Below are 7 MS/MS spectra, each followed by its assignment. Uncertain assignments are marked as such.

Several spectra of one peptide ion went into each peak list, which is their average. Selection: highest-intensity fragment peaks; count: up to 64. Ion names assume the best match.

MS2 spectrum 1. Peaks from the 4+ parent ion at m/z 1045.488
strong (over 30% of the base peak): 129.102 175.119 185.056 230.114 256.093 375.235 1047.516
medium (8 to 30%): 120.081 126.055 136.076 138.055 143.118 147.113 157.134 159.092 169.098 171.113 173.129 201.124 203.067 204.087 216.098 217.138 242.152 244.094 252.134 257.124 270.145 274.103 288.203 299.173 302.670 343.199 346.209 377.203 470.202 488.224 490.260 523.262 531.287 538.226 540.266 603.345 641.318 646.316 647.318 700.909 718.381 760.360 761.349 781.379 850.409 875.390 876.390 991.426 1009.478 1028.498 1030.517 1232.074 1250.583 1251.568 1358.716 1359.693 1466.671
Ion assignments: imm(F) at 120.081; imm(W) at 159.092; y1 at 175.119; b2-H2O at 185.056; b2 at 203.067; b3-H2O at 256.093; b3 at 274.103; int(AIN) at 299.173; int(PWAD) at 470.202; y4 at 531.287; y5 at 646.316; y6 at 761.349; b16-H2O²⁺ at 850.409; y7 at 876.390; y8 at 991.426; b30³⁺ at 1030.517
Candidates, best first:
  DSAINEGFNTAKPWADAVISNRPFAGNTGSVDDN(deam)DEVQR (confidence 0.20)
  DSAINEGFNTAKPWADAVISNRPFAGN(deam)TGSVDDNDEVQR (confidence 0.10)
  DSAIN(deam)EGFNTAKPWADAVISNRPFAGNTGSVDDNDEVQR (confidence 0.10)
  DSAINEGFN(deam)TAKPWADAVISNRPFAGNTGSVDDNDEVQR (confidence 0.10)

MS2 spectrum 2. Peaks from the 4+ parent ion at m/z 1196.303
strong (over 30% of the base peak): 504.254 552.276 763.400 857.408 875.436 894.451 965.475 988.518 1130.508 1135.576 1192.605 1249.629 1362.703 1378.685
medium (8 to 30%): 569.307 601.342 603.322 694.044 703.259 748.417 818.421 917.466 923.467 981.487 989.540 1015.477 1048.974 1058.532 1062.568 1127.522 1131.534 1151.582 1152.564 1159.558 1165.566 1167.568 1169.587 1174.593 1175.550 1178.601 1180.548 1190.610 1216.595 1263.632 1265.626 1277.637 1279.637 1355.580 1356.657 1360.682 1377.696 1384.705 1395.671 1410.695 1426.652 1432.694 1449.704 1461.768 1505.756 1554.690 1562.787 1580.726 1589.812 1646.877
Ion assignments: b6 at 703.259; y7 at 763.400; y8 at 894.451; y9 at 965.475; b18²⁺ at 1048.974; b19²⁺ at 1130.508; y11 at 1135.576; y43⁴⁺ at 1167.568; y13 at 1263.632; b12 at 1355.580; y38³⁺ at 1360.682; y14 at 1377.696; y14 isotope at 1378.685; b13 at 1426.652; b14 at 1554.690
Candidates, best first:
  DQSQEDPREAQAAQWELNYVALDGNIGC(cam)M(ox)VNGAGLAMGTMDIVK (confidence 0.90)

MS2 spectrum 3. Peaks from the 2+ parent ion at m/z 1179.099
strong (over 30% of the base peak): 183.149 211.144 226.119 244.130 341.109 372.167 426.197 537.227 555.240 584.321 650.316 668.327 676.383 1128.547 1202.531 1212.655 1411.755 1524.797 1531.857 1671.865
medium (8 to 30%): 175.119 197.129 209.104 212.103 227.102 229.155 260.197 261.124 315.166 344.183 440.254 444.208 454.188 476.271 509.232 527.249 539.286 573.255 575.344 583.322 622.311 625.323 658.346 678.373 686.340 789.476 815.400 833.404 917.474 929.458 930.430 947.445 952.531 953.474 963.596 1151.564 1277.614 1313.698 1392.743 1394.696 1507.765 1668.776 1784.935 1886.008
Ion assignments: int(NP) at 212.103; y2 at 260.197; int(PY) at 261.124; b4-H2O at 341.109; b5-H2O at 454.188; y4 at 476.271; b6-H2O at 555.240; b6 at 573.255; y5 at 575.344; a7 at 658.346; b7-H2O at 668.327; y6 at 676.383; b7 at 686.340; y7 at 789.476; b8-H2O at 815.400; b8 at 833.404; b9-H2O at 929.458; b9-NH3 at 930.430; b9 at 947.445; y8 at 952.531; b11-NH3 at 1128.547; y10 at 1212.655; y11 at 1313.698; y12-H2O at 1392.743; y13-NH3 at 1507.765; y13 at 1524.797; y14 at 1671.865; y15 at 1784.935; y16 at 1886.008
Candidates, best first:
  EN(deam)GGLTLFNPTPYYLTVTDLK (confidence 0.99)

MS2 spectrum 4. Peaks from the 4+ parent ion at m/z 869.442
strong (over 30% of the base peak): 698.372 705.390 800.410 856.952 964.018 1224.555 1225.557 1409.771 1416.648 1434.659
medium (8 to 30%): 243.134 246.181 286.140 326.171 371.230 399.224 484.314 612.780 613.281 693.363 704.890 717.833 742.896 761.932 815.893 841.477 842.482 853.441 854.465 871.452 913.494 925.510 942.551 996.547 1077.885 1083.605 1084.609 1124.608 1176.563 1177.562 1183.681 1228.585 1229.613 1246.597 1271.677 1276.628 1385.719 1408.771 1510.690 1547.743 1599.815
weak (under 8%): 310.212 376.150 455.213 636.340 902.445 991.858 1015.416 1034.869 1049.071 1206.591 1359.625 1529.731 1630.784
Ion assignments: b2 at 243.134; y2 at 246.181; int(PYD) at 376.150; int(PEEV) at 455.213; y11²⁺ at 636.340; y6 at 698.372; b12²⁺ at 717.833; b14-H2O²⁺ at 815.893; b7-H2O at 853.441; y7 at 854.465; b7 at 871.452; y8 at 925.510; y9 at 996.547; y10 at 1124.608; b10-H2O at 1228.585; b10 at 1246.597; y11 at 1271.677; b11-H2O at 1359.625; b12-H2O at 1416.648; b12 at 1434.659; b13-H2O at 1529.731; b13 at 1547.743; b14-H2O at 1630.784
Candidates, best first:
  ELEETIRPYDMGITLLDVN(deam)FQAARPPEEVK (confidence 0.90)

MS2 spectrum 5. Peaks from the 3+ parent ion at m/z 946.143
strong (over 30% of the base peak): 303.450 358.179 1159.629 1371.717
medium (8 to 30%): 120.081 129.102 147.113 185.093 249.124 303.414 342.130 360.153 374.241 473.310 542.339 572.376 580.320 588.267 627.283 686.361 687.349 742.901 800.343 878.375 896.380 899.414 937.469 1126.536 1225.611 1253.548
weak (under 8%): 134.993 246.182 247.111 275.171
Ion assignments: imm(F) at 120.081; y1-H2O at 129.102; y1 at 147.113; y2 at 246.182; int(M(ox)V) at 247.111; a2 at 249.124; int(PDE) at 342.130; int(PLM(ox)) at 358.179; b3-H2O at 360.153; y3 at 374.241; y4 at 473.310; y5 at 572.376; y10²⁺ at 580.320; int(PDEFV) at 588.267; y12²⁺ at 686.361; y13²⁺ at 742.901; b8-H2O at 878.375; b8 at 896.380; y10 at 1159.629; b11 at 1253.548; y12 at 1371.717
Candidates, best first:
  EFTMTQSAPLM(ox)VLPDPDEFVVVQVK (confidence 0.90)

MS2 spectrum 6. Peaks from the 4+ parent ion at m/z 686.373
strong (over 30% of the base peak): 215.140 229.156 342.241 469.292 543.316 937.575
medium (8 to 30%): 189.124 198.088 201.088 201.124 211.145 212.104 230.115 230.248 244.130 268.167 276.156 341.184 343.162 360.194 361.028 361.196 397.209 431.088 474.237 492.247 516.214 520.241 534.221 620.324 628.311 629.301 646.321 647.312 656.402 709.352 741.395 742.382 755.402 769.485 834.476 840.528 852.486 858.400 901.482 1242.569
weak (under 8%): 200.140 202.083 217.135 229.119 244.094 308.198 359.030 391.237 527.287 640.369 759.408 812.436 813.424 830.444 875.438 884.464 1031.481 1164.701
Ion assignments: b2 at 201.088; int(VE-CO) at 201.124; int(SN) at 202.083; int(LP) at 211.145; int(VE) at 229.119; int(EN) at 244.094; int(PAV) at 268.167; y2 at 276.156; int(PAVE) at 397.209; y9²⁺ at 469.292; y5 at 543.316; b6-H2O at 628.311; b6-NH3 at 629.301; b6 at 646.321; y6 at 656.402; b7-H2O at 741.395; b7-NH3 at 742.382; b7 at 759.408; y7 at 769.485; b8-H2O at 812.436; b8-NH3 at 813.424; b8 at 830.444; y8 at 840.528; b9 at 901.482; y9 at 937.575; y11 at 1164.701
Candidates, best first:
  EALFNAIAAYASNIENLPALLPAVEK (confidence 0.90)

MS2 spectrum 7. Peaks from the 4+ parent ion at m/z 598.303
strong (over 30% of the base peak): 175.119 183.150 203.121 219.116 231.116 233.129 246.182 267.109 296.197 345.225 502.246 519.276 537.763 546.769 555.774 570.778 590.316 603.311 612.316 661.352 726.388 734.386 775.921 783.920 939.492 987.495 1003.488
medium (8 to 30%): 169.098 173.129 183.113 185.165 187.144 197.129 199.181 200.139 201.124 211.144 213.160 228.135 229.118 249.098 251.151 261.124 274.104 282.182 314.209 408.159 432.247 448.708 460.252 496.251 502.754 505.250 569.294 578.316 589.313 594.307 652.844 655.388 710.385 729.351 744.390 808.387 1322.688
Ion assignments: y2 at 246.182; b2-H2O at 249.098; b2 at 267.109; int(SGE) at 274.104; int(TLV-H2O) at 296.197; int(TLV) at 314.209; int(PYM(ox)) at 408.159; y4 at 432.247; b7²⁺ at 448.708; y5-NH3 at 502.246; b8²⁺ at 505.250; y5 at 519.276; b9-H2O²⁺ at 546.769; b9²⁺ at 555.774; y6 at 590.316; b10-H2O²⁺ at 603.311; b10²⁺ at 612.316; b11-H2O²⁺ at 652.844; y7 at 661.352; y8-CH4SO at 744.390; y8 at 808.387; b11 at 1322.688
Candidates, best first:
  EHTLFMHLTLVPYM(ox)AASGEVK (confidence 0.99)

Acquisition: The analysed material came from Escherichia coli. Precursors were fragmented using HCD.